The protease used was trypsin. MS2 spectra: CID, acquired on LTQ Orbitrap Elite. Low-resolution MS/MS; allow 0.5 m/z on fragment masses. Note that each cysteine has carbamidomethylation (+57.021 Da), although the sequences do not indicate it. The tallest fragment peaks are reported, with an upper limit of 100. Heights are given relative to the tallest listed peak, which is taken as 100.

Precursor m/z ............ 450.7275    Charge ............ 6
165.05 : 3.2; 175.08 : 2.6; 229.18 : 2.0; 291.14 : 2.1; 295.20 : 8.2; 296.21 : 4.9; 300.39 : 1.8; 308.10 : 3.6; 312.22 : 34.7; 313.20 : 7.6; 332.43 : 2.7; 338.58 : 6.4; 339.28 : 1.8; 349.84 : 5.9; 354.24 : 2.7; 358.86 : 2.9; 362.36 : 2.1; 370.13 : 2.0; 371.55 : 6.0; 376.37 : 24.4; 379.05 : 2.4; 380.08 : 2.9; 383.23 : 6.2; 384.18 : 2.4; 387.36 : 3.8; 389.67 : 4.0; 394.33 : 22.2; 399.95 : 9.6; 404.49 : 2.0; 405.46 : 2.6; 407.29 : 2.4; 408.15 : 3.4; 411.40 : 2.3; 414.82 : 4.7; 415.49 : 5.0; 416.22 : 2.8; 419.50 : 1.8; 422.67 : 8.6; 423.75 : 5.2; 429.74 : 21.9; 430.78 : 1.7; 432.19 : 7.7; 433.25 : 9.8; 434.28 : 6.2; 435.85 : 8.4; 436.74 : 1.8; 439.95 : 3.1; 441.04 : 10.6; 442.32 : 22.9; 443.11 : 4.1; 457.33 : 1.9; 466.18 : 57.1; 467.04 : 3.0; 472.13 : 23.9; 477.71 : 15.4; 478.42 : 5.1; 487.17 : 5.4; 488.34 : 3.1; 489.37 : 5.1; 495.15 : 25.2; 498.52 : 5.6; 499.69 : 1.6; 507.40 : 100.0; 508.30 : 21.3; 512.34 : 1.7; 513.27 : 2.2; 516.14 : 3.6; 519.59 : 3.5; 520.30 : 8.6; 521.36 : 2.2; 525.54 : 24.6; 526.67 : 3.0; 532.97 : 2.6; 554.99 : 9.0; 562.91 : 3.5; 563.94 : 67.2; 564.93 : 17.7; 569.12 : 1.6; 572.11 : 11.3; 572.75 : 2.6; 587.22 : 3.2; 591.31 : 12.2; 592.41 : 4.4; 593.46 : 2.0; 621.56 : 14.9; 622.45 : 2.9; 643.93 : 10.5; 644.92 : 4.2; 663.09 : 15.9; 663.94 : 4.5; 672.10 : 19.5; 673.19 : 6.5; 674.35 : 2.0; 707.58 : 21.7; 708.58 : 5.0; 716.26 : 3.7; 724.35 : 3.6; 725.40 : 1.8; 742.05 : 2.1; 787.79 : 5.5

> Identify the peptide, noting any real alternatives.
LGLKEGRPFSGVTACLDFCAHAHR
Estimated confidence: secure
Next best: none found

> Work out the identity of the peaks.
175.08 [y(1)]; 295.20 [y(2)-NH3]; 312.22 [y(2)]; 376.37 [y(6)++]; 383.23 [y(3)]; 394.33 [b(4)-H2O]; 472.13 [b(14)+++]; 507.40 [y(8)++]; 520.30 [y(4)]; 521.36 [y(4) 13C]; 525.54 [b(15)+++]; 563.94 [y(9)++]; 572.11 [b(11)++]; 591.31 [y(5)]; 592.41 [y(5) 13C]; 621.56 [b(12)++]; 663.09 [b(13)-H2O++]; 672.10 [b(13)++]; 707.58 [b(14)++]

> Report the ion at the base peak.
The identity of the m/z 507.40 peak is y(8)++: the last 8 residues (DFCAHAHR), charge 2+.

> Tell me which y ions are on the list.
y1, y2, y3, y4, y5, y6, y8 and y9.

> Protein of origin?
Methylcytosine dioxygenase TET2 (TET2, Q6N021), residues 1360 to 1383.

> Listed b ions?
b11, b12, b13, b14 and b15.